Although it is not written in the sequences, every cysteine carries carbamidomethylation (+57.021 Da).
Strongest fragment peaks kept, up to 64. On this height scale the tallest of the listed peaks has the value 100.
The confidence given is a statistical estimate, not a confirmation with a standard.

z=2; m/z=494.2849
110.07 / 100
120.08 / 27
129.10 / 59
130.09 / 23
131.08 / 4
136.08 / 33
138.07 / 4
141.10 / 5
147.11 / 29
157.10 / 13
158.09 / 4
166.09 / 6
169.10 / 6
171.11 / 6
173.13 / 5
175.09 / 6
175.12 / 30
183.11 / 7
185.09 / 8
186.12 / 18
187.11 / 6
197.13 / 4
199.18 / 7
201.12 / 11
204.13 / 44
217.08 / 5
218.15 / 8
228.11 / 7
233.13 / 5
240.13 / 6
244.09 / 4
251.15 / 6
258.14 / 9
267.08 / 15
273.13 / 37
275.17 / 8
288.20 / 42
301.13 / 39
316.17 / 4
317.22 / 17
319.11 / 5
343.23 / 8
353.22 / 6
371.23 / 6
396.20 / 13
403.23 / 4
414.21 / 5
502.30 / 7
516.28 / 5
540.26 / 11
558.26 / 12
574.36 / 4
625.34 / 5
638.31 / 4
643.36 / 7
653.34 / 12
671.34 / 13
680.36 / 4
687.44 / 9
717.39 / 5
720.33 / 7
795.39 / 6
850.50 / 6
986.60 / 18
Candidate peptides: {"HYLGSIIGK": "99%"}
Modifications: none; Explained intensity: 61%; Bond coverage: 7 of 8; Residues whose order the peaks leave open: G4-S5
What each peak is: imm(H) at 110.07, y1-H2O at 129.10, y1-NH3 at 130.09, imm(Y) at 136.08, y1 at 147.11, int. LG at 171.11, int. SI-CO at 173.13, int. SI-H2O at 183.11, y2-H2O at 186.12, y2-NH3 at 187.11, int. SI at 201.12, y2 at 204.13, int. LGS-H2O at 240.13, int. LGS at 258.14, a2 at 273.13, b2 at 301.13, y3 at 317.22, int. LGSI at 371.23, b3-H2O at 396.20, b3 at 414.21, b5-H2O at 540.26, b5 at 558.26, y6 at 574.36, b6-H2O at 653.34, y7 at 687.44, y8 at 850.50

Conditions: Species listed for the study: Spodoptera frugiperda and Trichoplusia ni. Experimental condition: strain: Sf21; material: cells; extract: tryptic peptides, high pH reversed-phase prefractionated; method: MaxQuant Andromeda peak list, HCD FTMS. The digesting enzyme was trypsin. Peaks come from MaxQuant's processed lists, in which most multiply charged fragments are given as 1+.